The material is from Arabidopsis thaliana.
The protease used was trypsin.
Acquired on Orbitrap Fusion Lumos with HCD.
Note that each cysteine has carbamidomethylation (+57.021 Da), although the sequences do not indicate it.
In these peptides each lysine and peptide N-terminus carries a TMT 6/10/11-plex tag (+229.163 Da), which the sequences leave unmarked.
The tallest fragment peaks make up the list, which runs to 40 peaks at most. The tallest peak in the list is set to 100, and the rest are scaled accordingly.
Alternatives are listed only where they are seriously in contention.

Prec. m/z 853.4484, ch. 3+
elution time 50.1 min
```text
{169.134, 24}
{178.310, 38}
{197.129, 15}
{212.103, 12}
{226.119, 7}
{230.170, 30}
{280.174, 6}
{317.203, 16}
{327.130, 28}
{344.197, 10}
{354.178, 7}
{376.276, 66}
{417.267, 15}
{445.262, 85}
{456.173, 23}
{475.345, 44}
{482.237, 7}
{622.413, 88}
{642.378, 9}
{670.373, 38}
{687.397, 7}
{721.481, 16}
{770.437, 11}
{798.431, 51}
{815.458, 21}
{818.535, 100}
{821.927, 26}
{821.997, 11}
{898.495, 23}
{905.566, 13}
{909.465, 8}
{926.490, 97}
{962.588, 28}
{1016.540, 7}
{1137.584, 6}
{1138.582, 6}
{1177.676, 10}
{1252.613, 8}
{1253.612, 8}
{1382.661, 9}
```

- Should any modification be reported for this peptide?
  No.

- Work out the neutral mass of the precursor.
  It comes to 2557.323 Da, via (m/z − 1.00728) × 3.

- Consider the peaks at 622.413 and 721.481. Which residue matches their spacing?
  Observed 99.068, residue mass 99.068, matched to valine (V).

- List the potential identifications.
  SQPQQQPNDESQGSPVFVK (high, 99%)

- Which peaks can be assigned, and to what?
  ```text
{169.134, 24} [int PV-CO]
{178.310, 38} [none]
{197.129, 15} [int PV]
{212.103, 12} [int PN]
{226.119, 7} [int QP]
{230.170, 30} [intact tag]
{280.174, 6} [none]
{317.203, 16} [b1]
{327.130, 28} [int PND]
{344.197, 10} [int PVF]
{354.178, 7} [int QPQ]
{376.276, 66} [y1]
{417.267, 15} [a2]
{445.262, 85} [b2]
{456.173, 23} [int PNDE]
{475.345, 44} [y2]
{482.237, 7} [int QPQQ]
{622.413, 88} [y3]
{642.378, 9} [a4]
{670.373, 38} [b4]
{687.397, 7} [none]
{721.481, 16} [y4]
{770.437, 11} [a5]
{798.431, 51} [b5]
{815.458, 21} [none]
{818.535, 100} [y5]
{821.927, 26} [none]
{821.997, 11} [none]
{898.495, 23} [a6]
{905.566, 13} [y6]
{909.465, 8} [b6-NH3]
{926.490, 97} [b6]
{962.588, 28} [y7]
{1016.540, 7} [none]
{1137.584, 6} [b8]
{1138.582, 6} [b8 isotope]
{1177.676, 10} [y9]
{1252.613, 8} [b9]
{1253.612, 8} [b9 isotope]
{1382.661, 9} [none]
```

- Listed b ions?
  b1, b2, b4, b5, b6, b8 and b9.

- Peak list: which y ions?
  y1, y2, y3, y4, y5, y6, y7 and y9.

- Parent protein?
  T3F20.1 protein (T3F20.1, Q9LPI3), residues 464 to 482; number of other genes with the same peptide: 6.

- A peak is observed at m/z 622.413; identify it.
  Peak m/z 622.413 -> y3: the last 3 residues (FVK), charge 1+.